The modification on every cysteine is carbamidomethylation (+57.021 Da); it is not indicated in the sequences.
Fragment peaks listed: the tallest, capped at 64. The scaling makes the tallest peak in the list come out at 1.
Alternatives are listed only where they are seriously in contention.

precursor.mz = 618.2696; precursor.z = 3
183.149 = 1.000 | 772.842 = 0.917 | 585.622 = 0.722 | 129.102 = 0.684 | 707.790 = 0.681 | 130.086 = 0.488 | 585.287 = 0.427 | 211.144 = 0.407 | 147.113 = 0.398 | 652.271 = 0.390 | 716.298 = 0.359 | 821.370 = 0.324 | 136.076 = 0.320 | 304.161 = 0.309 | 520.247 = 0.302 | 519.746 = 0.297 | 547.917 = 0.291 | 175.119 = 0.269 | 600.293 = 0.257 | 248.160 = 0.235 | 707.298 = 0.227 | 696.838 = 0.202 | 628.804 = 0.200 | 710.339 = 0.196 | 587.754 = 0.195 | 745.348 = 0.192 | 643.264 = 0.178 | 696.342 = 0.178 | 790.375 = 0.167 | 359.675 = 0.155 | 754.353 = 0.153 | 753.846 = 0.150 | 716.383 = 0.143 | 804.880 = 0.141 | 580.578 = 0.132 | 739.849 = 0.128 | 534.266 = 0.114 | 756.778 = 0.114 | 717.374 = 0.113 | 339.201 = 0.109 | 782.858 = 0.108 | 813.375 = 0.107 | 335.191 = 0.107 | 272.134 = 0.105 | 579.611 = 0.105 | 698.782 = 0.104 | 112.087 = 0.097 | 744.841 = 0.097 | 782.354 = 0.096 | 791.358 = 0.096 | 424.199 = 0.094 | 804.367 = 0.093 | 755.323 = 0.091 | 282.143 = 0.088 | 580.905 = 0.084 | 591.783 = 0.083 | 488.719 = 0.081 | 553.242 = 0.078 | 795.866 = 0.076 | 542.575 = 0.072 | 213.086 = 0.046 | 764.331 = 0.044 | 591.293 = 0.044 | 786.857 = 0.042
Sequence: LPLQES(ph)EEEEREER [confident, 99%]
Modified residues: phosphorylation on S6; Chemical formula: C72H118N21O34P; Calculated mass: 1851.7888 Da; Source protein: Nuclear autoantigen Sp-100 (SP100, P23497); Protein positions: 152-165; Order not fixed by the main ion series: L3-S6, E10-E12
Peaks accounted for:
183.149 = 1.000 a2 | 772.842 = 0.917 y12-H3PO4 2+ | 585.622 = 0.722 unknown | 129.102 = 0.684 unknown | 707.790 = 0.681 unknown | 130.086 = 0.488 unknown | 585.287 = 0.427 unknown | 211.144 = 0.407 b2 | 147.113 = 0.398 unknown | 652.271 = 0.390 y10-H3PO4 2+ | 716.298 = 0.359 y11-H3PO4 2+ | 821.370 = 0.324 y13-H3PO4 2+ | 136.076 = 0.320 unknown | 304.161 = 0.309 y2 | 520.247 = 0.302 unknown | 519.746 = 0.297 unknown | 547.917 = 0.291 unknown | 175.119 = 0.269 y1 | 600.293 = 0.257 unknown | 248.160 = 0.235 unknown | 707.298 = 0.227 unknown | 696.838 = 0.202 unknown | 628.804 = 0.200 unknown | 710.339 = 0.196 unknown | 587.754 = 0.195 y9-H3PO4 2+ | 745.348 = 0.192 unknown | 643.264 = 0.178 unknown | 696.342 = 0.178 unknown | 790.375 = 0.167 unknown | 359.675 = 0.155 y5 2+ | 754.353 = 0.153 unknown | 753.846 = 0.150 unknown | 716.383 = 0.143 unknown | 804.880 = 0.141 unknown | 580.578 = 0.132 y13 3+ | 739.849 = 0.128 unknown | 534.266 = 0.114 unknown | 756.778 = 0.114 y11-NH3 2+ | 717.374 = 0.113 unknown | 339.201 = 0.109 int(PLQ) | 782.858 = 0.108 unknown | 813.375 = 0.107 unknown | 335.191 = 0.107 unknown | 272.134 = 0.105 unknown | 579.611 = 0.105 unknown | 698.782 = 0.104 unknown | 112.087 = 0.097 immonium R-NH3 | 744.841 = 0.097 unknown | 782.354 = 0.096 unknown | 791.358 = 0.096 unknown | 424.199 = 0.094 y6 2+ | 804.367 = 0.093 unknown | 755.323 = 0.091 unknown | 282.143 = 0.088 unknown | 580.905 = 0.084 unknown | 591.783 = 0.083 unknown | 488.719 = 0.081 y7 2+ | 553.242 = 0.078 y8 2+ | 795.866 = 0.076 unknown | 542.575 = 0.072 unknown | 213.086 = 0.046 unknown | 764.331 = 0.044 unknown | 591.293 = 0.044 unknown | 786.857 = 0.042 unknown

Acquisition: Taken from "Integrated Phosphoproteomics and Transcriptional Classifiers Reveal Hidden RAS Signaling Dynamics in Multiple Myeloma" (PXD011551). The sample derives from Homo sapiens. Experimental condition: health: multiple myeloma; strain: AMO-1; extract: phosphopeptide enrichment (Fe3+-IMAC). Protease used: trypsin. Acquired on Q Exactive Plus with HCD.